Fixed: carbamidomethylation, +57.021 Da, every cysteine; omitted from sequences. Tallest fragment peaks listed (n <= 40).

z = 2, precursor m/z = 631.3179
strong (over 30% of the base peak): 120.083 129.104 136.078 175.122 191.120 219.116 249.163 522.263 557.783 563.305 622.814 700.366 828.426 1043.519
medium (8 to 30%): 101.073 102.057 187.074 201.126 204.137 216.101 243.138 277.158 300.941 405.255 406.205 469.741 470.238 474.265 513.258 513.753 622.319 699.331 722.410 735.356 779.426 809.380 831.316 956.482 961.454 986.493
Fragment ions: 175.122 = y1, 563.305 = y5, 700.366 = y6, 828.426 = y7, 956.482 = y8, 1043.519 = y9, 522.263 = y9(2+), 557.783 = y10(2+), 219.116 = b2, 699.331 = b6, 406.205 = y7-NH3(2+), 469.741 = y8-H2O(2+), 470.238 = y8-NH3(2+), 513.258 = y9-H2O(2+), 513.753 = y9-NH3(2+), 191.120 = a2, 216.101 = int SQ, 101.073 = immonium Q, 120.083 = immonium F
Interpretation: FASQQHGSMIR
Match confidence: near certain, 99%
Competing matches: none close
Modifications: none | Chemical formula: C53H84N18O16S | Error: +14.2 ppm | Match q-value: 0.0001 | Neutral mass: 1260.621 Da | Residues whose order the peaks leave open: G7-I10

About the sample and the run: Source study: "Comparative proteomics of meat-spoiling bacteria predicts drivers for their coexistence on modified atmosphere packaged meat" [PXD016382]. Recorded for this sample: material: bacterial cells; medium: meat simulation medium; time: exponential growth phase. Enzymatic digestion was performed using trypsin. Acquisition: HCD on Q Exactive HF-X.